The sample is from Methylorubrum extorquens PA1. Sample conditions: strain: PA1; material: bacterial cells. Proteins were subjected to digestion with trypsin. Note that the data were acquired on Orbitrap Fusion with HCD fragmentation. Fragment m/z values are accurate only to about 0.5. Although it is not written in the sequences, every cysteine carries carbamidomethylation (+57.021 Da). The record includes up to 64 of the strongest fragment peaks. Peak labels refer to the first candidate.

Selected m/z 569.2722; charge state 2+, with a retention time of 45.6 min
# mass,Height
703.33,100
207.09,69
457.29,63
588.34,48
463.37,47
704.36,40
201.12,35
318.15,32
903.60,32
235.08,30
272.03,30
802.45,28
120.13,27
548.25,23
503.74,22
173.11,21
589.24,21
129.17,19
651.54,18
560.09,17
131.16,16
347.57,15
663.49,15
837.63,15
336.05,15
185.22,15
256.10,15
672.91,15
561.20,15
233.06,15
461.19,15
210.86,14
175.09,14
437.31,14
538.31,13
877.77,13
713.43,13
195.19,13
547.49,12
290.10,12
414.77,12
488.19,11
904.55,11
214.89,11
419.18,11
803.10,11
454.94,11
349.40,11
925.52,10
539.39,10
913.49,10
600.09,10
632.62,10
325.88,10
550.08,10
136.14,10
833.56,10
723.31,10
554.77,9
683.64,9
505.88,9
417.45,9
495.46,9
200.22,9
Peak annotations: {"y1": 175.09, "y4": 457.29, "y5": 588.34, "y6": 703.33, "y7": 802.45, "y8": 903.60, "b2": 235.08, "b3": 336.05, "b3-H2O": 318.15, "a2": 207.09, "imm. F": 120.13, "y5 iso1": 589.24, "y6 iso1": 704.36, "y8 iso1": 904.55}
Peptide: SFTVDMGQPR
Confidence: confident
Close rivals: none
Mods: none; Elemental formula: C48H76N14O16S; Calculated monoisotopic mass: 1136.5284 Da; Intensity explained: 42%; Backbone bonds with an ion: 6 of 9; Protein match: Diaminopimelate epimerase (dapF, A9W6A5); Residues: 122-131; Residues whose order the peaks leave open: S1-F2, G7-P9